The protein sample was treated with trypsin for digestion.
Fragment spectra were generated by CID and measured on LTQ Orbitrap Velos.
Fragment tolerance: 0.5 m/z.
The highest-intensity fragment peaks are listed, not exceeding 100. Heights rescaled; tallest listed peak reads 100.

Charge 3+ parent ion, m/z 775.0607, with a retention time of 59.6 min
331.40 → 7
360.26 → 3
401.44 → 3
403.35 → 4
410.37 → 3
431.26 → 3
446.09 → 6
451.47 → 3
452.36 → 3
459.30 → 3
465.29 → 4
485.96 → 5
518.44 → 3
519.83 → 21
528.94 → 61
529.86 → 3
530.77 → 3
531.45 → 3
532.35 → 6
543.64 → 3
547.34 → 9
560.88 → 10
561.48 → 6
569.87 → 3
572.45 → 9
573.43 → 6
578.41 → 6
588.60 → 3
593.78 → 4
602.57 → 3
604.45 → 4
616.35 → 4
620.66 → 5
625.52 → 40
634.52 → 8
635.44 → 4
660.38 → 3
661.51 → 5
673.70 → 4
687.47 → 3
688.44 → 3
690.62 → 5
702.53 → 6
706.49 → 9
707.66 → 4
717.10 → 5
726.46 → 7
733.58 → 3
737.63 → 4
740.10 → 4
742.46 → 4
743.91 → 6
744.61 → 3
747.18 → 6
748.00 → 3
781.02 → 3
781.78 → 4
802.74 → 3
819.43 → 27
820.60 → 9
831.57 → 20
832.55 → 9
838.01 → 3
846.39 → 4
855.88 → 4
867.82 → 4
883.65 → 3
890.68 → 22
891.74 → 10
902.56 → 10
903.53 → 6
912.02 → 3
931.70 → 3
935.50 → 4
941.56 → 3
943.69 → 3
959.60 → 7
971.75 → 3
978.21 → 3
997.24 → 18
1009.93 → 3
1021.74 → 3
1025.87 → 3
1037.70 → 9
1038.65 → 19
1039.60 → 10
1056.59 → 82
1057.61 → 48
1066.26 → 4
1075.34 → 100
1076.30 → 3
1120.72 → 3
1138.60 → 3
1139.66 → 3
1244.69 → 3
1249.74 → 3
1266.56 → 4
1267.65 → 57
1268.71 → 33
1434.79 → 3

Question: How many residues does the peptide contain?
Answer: 20 residues long.

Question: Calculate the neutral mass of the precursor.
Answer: A neutral mass of 2322.160 Da follows from (m/z − 1.00728) × 3.

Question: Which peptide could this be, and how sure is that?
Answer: (+304.21)-C(+57.02)IGAIAM(+15.99)TEPGAGSDLQGVR - 0.99

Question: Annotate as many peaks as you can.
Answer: y3 at 331.40; y4 at 459.30; y5 at 572.45; y6 at 687.47; y8 at 831.57; y9 at 902.56; y10 at 959.60; y11 at 1056.59; y11++ at 528.94; b1 at 465.29; b2 at 578.41; b4 at 706.49; b6 at 890.68; b7 at 1037.70; b8 at 1138.60; b9 at 1267.65; b9++ at 634.52; b17++ at 997.24; b19++ at 1075.34; y11-H2O at 1038.65; b8-H2O at 1120.72; b9-H2O at 1249.74; b4 iso1 at 707.66; y8 iso1 at 832.55; b6 iso1 at 891.74; y9 iso1 at 903.53; y11-H2O iso1 at 1039.60; y11 iso1 at 1057.61; b9 iso1 at 1268.71

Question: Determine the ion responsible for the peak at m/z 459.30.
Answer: The ion observed at m/z 459.30 is y4. It represents the last 4 residues (QGVR), charge 1+.

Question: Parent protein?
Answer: Long-chain specific acyl-CoA dehydrogenase, mitochondrial (Acadl, P15650, Rattus norvegicus), residues 166 to 185.

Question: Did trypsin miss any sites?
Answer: Count: 0.